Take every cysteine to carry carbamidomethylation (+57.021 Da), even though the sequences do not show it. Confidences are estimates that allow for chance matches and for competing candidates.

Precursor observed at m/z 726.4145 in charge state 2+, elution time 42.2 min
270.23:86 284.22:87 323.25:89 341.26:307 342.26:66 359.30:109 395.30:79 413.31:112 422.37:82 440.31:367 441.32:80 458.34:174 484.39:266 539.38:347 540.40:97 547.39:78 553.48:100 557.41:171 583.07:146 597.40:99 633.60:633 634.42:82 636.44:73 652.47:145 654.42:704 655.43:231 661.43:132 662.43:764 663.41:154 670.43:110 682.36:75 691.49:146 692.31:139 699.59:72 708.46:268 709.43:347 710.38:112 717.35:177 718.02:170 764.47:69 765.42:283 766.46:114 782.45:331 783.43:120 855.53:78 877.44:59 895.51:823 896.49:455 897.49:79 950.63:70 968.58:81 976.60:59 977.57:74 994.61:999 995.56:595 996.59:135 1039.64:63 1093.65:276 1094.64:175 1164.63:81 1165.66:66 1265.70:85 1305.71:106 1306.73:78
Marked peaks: {"y2 +HK": 284.22, "y3 +E": 413.31, "y4 +A": 484.39, "y5 +L": 597.40, "y6 +G": 654.42, "y7 +Q": 782.45, "y8 +I": 895.51, "y9 +V": 994.61, "y10 +V": 1093.65, "y10(2+)": 547.39, "y11 +A": 1164.63, "y11(2+)": 583.07, "y12 +T": 1265.70, "y12(2+)": 633.60, "b4": 359.30, "b5 +V": 458.34, "b6 +V": 557.41, "b7 +I": 670.43, "b9 +QG": 855.53, "b10 +L": 968.58, "b11 +A": 1039.64, "b13 +EH": 1305.71, "y3-H2O": 395.30, "y6-H2O": 636.44, "y7-H2O": 764.47, "y7-NH3": 765.42, "y8-H2O": 877.44, "y9-H2O": 976.60, "y9-NH3": 977.57, "b3-H2O": 270.23, "b4-H2O": 341.26, "b5-H2O": 440.31, "b6-H2O": 539.38, "b7-H2O": 652.47, "b10-H2O": 950.63, "parent-H2O(2+)": 717.35, "b6-H2O M+1": 540.40, "y6 M+1": 655.43, "y7-NH3 M+1": 766.46, "y7 M+1": 783.43, "y8 M+1": 896.49, "y9 M+1": 995.56, "y10 M+1": 1094.64, "y11 M+1": 1165.66, "b13 M+1": 1306.73}
ID: SVTAVVIQGLAEHK, confident
Modifications: none; Chemical formula: C64H110N18O20; Monoisotopic mass: 1450.8144 Da; Precursor error: +0.0 ppm; Share of listed intensity explained: 76%; Bond coverage: 12 of 13; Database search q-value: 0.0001; From protein: Ferredoxin-thioredoxin reductase catalytic chain, chloroplastic (CHLRE_03g193950v5, A8IWK2); Location: 62-75; Organism: Chlamydomonas reinhardtii; Observed mass: 1450.814 Da; Residues whose order the peaks leave open: S1-V2

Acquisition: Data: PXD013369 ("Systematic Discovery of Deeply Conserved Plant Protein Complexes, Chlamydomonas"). The sample was obtained from Chlamydomonas reinhardtii. Experimental condition: run type: fraction series; material: whole cells; fraction: 50. Peptides were generated by digestion with trypsin. Fragmentation was done with CID. Low-resolution MS/MS; allow 0.5 m/z on fragment masses.